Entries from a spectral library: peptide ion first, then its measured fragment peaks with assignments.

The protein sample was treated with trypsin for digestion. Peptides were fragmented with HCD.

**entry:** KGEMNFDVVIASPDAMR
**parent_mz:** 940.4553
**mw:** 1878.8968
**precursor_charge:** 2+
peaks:
- 138.091;24
- 175.119;44 y1
- 187.090;12
- 213.087;12 int PD
- 222.025;13
- 246.090;10 int MN
- 250.057;53
- 284.124;9 int PDA
- 297.155;22 b3-H2O
- 314.171;9 int DVV
- 315.167;25 b3
- 362.203;11
- 370.208;16
- 377.147;9 int NFD
- 377.196;83 y3
- 383.193;9
- 386.203;11
- 446.208;31 b4
- 543.221;24 b5-NH3
- 560.252;12 b5
- 572.249;20 y5-NH3
- 589.277;42 y5
- 614.310;9
- 626.312;20
- 676.309;51 y6
- 679.324;12 a6
- 690.294;13 b6-NH3
- 707.319;17 b6
- 733.906;9
- 739.396;13
- 747.345;84 y7
- 805.316;13 b7-NH3
- 822.341;39 b7
- 852.475;11
- 860.429;92 y8
- 879.972;27
- 893.416;12 a8
- 895.962;31
- 904.970;10
- 905.477;13
- 921.410;25 b8
- 930.501;13
- 931.455;13 precursor-H2O^2
- 931.948;27 precursor-NH3^2
- 959.497;100 y9
- 961.512;11
- 967.511;17
- 1020.479;27 b9
- 1058.565;86 y10
- 1080.601;9
- 1081.593;11
- 1087.612;9
- 1133.572;20 b10
- 1146.632;11
- 1151.639;9
- 1152.633;13
- 1173.592;73 y11
- 1204.607;13 b11
- 1291.641;10 b12
- 1320.662;50 y12
- 1434.703;41 y13
- 1465.796;64
- 1565.738;24 y14
- 1751.815;20 y16
Estimated probability: 0.99